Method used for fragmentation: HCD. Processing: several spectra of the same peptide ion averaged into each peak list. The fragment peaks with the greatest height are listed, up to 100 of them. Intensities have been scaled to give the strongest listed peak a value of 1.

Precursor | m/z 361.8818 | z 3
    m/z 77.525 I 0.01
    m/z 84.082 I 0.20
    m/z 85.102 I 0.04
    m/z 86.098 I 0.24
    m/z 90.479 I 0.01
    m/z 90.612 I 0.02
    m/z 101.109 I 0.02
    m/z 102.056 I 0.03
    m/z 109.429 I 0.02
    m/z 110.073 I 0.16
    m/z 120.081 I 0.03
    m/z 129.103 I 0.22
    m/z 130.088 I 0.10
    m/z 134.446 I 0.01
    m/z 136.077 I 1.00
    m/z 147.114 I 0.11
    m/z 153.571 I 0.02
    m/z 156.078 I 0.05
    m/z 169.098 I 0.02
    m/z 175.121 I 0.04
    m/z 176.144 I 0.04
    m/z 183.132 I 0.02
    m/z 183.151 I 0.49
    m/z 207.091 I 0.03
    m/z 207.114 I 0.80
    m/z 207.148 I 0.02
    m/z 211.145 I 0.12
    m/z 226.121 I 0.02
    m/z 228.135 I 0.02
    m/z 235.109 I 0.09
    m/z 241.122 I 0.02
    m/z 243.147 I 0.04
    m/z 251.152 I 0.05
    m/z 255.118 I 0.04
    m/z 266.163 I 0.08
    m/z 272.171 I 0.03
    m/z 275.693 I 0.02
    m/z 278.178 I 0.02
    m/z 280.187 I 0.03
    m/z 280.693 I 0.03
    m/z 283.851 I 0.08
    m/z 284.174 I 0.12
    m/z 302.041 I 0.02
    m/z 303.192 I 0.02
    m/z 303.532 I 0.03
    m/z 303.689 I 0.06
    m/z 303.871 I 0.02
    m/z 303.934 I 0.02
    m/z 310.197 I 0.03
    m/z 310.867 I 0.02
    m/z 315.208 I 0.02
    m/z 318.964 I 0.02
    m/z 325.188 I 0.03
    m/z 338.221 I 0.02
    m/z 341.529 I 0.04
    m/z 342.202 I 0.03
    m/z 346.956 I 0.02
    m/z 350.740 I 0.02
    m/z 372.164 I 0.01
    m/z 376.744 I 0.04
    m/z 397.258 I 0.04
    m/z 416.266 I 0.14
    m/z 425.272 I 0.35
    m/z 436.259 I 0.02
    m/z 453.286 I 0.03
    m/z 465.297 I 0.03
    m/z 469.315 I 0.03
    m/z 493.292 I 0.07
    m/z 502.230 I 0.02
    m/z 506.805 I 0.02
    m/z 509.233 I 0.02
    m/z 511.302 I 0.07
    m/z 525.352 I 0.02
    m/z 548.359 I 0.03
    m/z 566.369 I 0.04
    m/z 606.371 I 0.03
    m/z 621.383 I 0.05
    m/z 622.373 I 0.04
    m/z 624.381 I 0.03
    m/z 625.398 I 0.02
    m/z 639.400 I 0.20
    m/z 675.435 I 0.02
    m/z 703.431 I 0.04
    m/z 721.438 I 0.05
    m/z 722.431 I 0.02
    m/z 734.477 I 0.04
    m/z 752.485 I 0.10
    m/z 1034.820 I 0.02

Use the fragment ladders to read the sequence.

Precursor at m/z 361.8818 and 3+, hence neutral mass 1082.624 Da.

The y ions, taken from the C-terminus, build up from water plus a proton (19.018):
y1 147.114: +128.096 = K
y2 284.174: +137.060 = H
y3 397.258: +113.084 = L/I
y4 525.352: +128.094 = K
y5 639.400: +114.048 = N
y6 752.485: +113.085 = L/I
Step from the last y ion to MH+: 331.15 = a gap (residues unknown)

Sequence with mass gaps: {331.15}LNKLHK. Mass does not tell L from I, so L stands for either.

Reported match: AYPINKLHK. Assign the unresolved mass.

AYP weighs 331.153, for the gap of 331.15.
The whole peptide comes to 1082.624 Da, against 1082.624 measured.

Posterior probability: 0.99
Identified fragments: y1 at 147.114, y2 at 284.174, y3 at 397.258, y4 at 525.352, y5 at 639.400, y6 at 752.485, y6++ at 376.744, y7++ at 425.272, y7+++ at 283.851, y8++ at 506.805, b2 at 235.109, y1-H2O at 129.103, y1-NH3 at 130.088, y2-H2O at 266.163, y5-NH3 at 622.373, a2 at 207.114, internal PI-CO at 183.151, internal PI at 211.145, internal IN at 228.135, internal NK at 243.147, internal LH at 251.152, internal PIN at 325.188, internal PINK at 453.286, internal INKL at 469.315, internal NKLH at 493.292, internal PINKL at 566.369, internal PINKLH at 703.431, immonium K-NH3 at 84.082, immonium L/I at 86.098, immonium K at 101.109, immonium H at 110.073, immonium Y at 136.077